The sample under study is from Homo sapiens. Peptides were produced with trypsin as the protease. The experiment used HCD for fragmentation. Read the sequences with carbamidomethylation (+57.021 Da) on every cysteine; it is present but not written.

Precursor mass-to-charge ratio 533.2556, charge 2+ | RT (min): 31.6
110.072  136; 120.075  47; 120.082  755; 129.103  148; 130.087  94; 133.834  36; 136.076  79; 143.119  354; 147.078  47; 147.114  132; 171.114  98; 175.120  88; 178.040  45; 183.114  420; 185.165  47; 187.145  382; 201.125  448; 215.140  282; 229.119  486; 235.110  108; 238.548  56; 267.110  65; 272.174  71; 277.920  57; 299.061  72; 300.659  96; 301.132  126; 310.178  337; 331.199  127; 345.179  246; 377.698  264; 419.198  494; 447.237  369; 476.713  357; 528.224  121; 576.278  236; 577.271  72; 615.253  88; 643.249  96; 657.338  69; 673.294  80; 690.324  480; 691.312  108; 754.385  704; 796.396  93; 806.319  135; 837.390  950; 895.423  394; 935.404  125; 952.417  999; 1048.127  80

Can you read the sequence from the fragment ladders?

The precursor, m/z 533.2556 with charge state 2+, has neutral mass 1064.497 Da.

y series from the C-terminal end, starting value H2O + H+ (19.018):
y1 147.114: +128.096 = K
y2 310.178: +163.064 = Y
y3 447.237: +137.059 = H
y4 576.278: +129.041 = E
y5 690.324: +114.046 = N
y6 837.390: +147.066 = F
y7 952.417: +115.027 = D
Taking the last y ion from MH+ leaves 113.09 = L/I

Assigned peptide LDFNEHYK, theoretical mass 1064.493 Da. Telling L from I takes more than these masses.

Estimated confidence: 0.99
Identified fragments: imm H (110.072); imm F (120.082); y1-H2O (129.103); y1-NH3 (130.087); imm Y (136.076); y1 (147.114); a2 (201.125); b2 (229.119); internal EH (267.110); internal HY (301.132); y2 (310.178); y6++ (419.198); y3 (447.237); y7++ (476.713); internal FNEH (528.224); y4 (576.278); y5-NH3 (673.294); y5 (690.324); y6 (837.390); y7-NH3 (935.404); y7 (952.417)